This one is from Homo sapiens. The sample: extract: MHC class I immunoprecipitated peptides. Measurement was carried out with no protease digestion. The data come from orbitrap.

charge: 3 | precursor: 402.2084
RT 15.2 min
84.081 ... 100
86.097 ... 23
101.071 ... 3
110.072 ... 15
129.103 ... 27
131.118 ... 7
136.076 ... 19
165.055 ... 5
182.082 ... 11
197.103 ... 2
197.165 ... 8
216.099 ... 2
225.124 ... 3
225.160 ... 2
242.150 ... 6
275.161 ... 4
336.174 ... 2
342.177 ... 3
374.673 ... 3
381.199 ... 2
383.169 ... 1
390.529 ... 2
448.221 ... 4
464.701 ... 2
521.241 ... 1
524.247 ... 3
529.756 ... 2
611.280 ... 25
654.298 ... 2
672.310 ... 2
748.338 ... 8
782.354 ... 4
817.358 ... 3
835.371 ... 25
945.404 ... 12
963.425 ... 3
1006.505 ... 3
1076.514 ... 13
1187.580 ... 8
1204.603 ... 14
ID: KIQSHSRGEY [0.99]
Calculated monoisotopic mass: 1203.5996 Da
Cleavages seen: 7 of 9
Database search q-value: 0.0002
Precursor neutral mass: 1203.603 Da
Marked peaks: K-NH3 immonium (84.081); y7 (835.371); y5 (611.280); L/I immonium (86.097); Y immonium (136.076); H immonium (110.072); precursor (1204.603); y9 (1076.514); y1 (182.082); y6 (748.338); IQ internal (242.150); y7-H2O (817.358); y6(2+) (374.673); y8 (963.425); b9-NH3 (1006.505); y4 (524.247); Q immonium (101.071); b2-NH3 (225.160); y9-H2O(2+) (529.756); HSR internal (381.199); QS internal (216.099)